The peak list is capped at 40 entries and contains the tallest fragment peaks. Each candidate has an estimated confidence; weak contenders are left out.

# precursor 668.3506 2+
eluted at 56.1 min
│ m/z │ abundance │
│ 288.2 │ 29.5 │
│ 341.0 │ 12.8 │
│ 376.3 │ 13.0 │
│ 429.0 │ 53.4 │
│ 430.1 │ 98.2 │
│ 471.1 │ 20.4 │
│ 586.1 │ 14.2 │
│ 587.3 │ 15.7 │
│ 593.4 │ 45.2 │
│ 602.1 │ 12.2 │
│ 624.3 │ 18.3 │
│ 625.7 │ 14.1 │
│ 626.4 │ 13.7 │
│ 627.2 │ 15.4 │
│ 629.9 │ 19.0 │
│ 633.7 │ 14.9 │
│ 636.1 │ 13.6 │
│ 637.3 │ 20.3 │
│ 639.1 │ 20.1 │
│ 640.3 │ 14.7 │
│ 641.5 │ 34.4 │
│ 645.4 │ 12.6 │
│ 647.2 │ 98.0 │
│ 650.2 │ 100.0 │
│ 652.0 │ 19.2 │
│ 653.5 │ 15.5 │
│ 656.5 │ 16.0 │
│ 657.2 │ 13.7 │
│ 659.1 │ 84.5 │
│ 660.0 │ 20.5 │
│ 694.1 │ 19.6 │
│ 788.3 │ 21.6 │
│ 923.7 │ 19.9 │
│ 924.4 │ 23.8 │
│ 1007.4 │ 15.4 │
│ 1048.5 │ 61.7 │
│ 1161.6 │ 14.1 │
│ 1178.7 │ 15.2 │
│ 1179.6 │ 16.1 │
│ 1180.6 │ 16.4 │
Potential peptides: {"(+229.16)-VEQMAMELR": "strong"}
PTMs: a TMT 6/10/11-plex tag on the N-terminus; Molecular formula: C53[13C]4H99N14[15N]O17S2; Share of listed intensity explained: 30%; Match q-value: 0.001; Source protein: Bromodomain-containing protein 1 (Brd1, G5E8P1); Residues: 555-563; Observed mass: 1334.687 Da; Order not fixed by the main ion series: E2-Q3, M4-A5, M6-E7
Fragment matches: 288.2: y(2) | 1007.4: y(8) | 586.1: b(3) | 788.3: b(5) | 1048.5: b(7) | 1161.6: b(8) | 430.1: a(2) | 659.1: parent-H2O²⁺

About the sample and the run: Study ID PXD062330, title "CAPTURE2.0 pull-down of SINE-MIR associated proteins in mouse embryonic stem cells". The sample was taken from Mus musculus. Conditions of this sample: strain: embryonic stem cells; material: cells; extract: CAPTURE2.0 biotin pull-down (biotinylated dCas9 with MIR-targeting sgRNAs). Digestion of the proteins employed trypsin. Run on Orbitrap Eclipse, fragmented with CID. Low-resolution MS/MS; allow 0.5 m/z on fragment masses.